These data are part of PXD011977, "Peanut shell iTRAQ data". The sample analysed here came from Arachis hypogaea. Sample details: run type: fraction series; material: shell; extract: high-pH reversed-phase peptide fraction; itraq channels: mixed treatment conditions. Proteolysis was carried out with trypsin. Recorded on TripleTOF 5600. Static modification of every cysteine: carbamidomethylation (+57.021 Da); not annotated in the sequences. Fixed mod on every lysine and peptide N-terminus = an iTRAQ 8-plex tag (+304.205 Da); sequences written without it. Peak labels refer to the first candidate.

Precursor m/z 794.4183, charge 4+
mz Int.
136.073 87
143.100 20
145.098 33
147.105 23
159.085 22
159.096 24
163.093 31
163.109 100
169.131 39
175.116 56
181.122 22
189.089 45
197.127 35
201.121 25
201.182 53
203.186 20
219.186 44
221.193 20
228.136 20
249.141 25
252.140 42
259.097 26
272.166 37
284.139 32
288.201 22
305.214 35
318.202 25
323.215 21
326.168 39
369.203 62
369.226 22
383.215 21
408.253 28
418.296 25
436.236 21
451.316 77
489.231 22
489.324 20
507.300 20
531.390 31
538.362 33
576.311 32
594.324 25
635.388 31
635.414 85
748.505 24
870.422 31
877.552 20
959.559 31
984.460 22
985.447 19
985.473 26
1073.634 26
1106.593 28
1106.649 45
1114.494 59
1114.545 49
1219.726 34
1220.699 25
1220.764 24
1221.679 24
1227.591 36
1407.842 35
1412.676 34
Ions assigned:
y1 +K 451.316
y3 +PS 635.414
y3++ 318.202
y7 1073.634
b2 +MA 507.300
b3 +S 594.324
b5 +FE 870.422
b6 +D 985.473
b7 +E 1114.494
b8 +L 1227.591
b10 +NA 1412.676
y6-NH3 959.559
b3-H2O 576.311
a1 408.253
cleaved tag 305.214
Best candidate: MASFEDELNAYSYLYPVELPSK, fairly high
Mods: only the fixed ones
Elemental formula: C132[13C]14H220N30[15N]2O44S
Calculated monoisotopic mass: 3173.6092 Da
Precursor error: +11.0 ppm
Explained intensity: 26%
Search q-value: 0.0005
Precursor neutral mass: 3173.644 Da
Residues the ladder does not order: M1-A2, F4-E5, N9-A10, Y11-Y15, P16-L19, P20-S21